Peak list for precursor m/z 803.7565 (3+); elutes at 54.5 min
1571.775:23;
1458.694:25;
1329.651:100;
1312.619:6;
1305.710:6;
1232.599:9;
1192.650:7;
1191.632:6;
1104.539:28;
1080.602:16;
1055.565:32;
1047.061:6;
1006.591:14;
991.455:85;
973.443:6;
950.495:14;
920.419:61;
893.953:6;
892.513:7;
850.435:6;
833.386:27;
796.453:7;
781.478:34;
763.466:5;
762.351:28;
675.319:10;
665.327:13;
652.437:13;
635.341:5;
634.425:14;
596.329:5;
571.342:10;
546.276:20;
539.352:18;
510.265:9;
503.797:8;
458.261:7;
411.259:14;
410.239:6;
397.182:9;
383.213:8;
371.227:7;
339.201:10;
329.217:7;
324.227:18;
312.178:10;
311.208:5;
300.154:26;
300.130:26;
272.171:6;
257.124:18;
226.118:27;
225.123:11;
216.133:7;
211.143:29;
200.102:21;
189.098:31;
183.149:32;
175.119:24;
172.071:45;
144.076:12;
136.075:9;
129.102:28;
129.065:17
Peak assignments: 136.075 -> Y immonium | 144.076 -> a2 | 172.071 -> b2 | 175.119 -> y1 | 183.149 -> internal PI-CO | 200.102 -> internal AQ | 211.143 -> internal PI | 216.133 -> internal SK | 226.118 -> internal QP | 300.130 -> b3 | 311.208 -> internal LSK-H2O | 312.178 -> y2 | 324.227 -> internal PIL | 329.217 -> internal LSK | 339.201 -> internal QPI | 371.227 -> internal KLE | 383.213 -> y3 | 397.182 -> b4 | 410.239 -> internal AQPI | 411.259 -> internal PILS | 458.261 -> internal SKLE | 510.265 -> b5 | 539.352 -> internal PILSK | 546.276 -> y4 | 652.437 -> internal PILSKL | 665.327 -> y12++ | 675.319 -> y5 | 762.351 -> y6 | 833.386 -> y7 | 850.435 -> y15++ | 893.953 -> y16++ | 920.419 -> y8 | 950.495 -> y17++ | 973.443 -> y9-H2O | 991.455 -> y9 | 1055.565 -> y19++ | 1080.602 -> b10 | 1104.539 -> y10 | 1232.599 -> y11 | 1305.710 -> b12 | 1312.619 -> y12-NH3 | 1329.651 -> y12 | 1458.694 -> y13 | 1571.775 -> y14
Best match: [Carbamyl]-GAQPILSKLEPQIASASEYAHR
Estimated confidence: 99%
Modified residues: carbamylation on the N-terminus | Chemical formula: C105H169N31O34 | Precursor mass error: +1.2 ppm | Bonds covered: 20 of 21 | Protein match: Perilipin-3 (PLIN3, O60664) | Protein's organism: Homo sapiens | Measured neutral mass: 2408.248 Da

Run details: Sample species: Homo sapiens. Sample conditions: clinical group: histologically normal; time: fetal; material: testis; extract: basic reversed-phase peptide fractionation; method: basic reversed-phase fractionation, LTQ Orbitrap Elite; fraction: 29. Fragmentation method: HCD.